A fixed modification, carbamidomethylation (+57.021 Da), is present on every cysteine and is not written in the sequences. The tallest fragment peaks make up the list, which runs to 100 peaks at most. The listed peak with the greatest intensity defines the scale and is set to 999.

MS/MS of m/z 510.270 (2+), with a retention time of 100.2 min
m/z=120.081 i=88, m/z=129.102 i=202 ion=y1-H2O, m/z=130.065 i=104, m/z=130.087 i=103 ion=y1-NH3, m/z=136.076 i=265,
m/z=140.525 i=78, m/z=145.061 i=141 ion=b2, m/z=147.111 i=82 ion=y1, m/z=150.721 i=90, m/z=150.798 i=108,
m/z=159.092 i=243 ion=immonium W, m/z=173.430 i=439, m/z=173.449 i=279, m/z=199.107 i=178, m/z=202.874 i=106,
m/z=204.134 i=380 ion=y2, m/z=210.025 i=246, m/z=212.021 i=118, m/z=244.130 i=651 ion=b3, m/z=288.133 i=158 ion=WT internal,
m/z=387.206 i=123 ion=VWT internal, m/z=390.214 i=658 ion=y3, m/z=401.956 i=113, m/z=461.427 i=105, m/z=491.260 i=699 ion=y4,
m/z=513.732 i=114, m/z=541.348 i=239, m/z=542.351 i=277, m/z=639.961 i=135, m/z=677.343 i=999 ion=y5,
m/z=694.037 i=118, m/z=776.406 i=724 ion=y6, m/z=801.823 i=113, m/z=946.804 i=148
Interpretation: SGVVWTWGK (confidence 99%)
Monoisotopic mass: 1018.5236 Da
Neutral mass: 1018.525 Da
Residues whose order the peaks leave open: S1-G2

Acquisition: The sample under study is from Mus musculus. Conditions of this sample: material: testis lysate; treatment: SLX/SLXL1 antibody immunoprecipitation. The enzyme used for digestion was trypsin. Fragmentation | HCD.